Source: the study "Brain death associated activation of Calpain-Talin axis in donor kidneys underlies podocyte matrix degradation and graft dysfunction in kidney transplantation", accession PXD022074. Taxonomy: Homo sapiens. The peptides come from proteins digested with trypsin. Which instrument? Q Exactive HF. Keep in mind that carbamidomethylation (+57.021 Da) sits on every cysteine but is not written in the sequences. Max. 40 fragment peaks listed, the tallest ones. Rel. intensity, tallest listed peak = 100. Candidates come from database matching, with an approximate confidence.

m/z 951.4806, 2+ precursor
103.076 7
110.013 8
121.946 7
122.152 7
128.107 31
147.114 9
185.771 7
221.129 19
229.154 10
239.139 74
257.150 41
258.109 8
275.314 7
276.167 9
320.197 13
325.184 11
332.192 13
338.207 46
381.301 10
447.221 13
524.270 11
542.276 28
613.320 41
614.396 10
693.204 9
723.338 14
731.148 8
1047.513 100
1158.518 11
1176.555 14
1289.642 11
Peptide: (+42.01)-LTVADALEPVQFEDGQK, fairly confident
Elemental formula: C84H132N20O30
Calculated monoisotopic mass: 1900.9418 Da
Intensity explained: 72%
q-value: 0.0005
Residues the ladder does not order: L1-T2, V3-A6, P9-Q11, F12-E13, G15-Q16
Peak annotations: 128.107 [a1]; 147.114 [y1]; 229.154 [a2]; 239.139 [b2-H2O]; 257.150 [b2]; 258.109 [int. ADA]; 332.192 [y3]; 338.207 [b3-H2O]; 447.221 [y4]; 524.270 [b5-H2O]; 613.320 [b6]; 723.338 [y6]; 1047.513 [y9]; 1176.555 [y10]; 1289.642 [y11]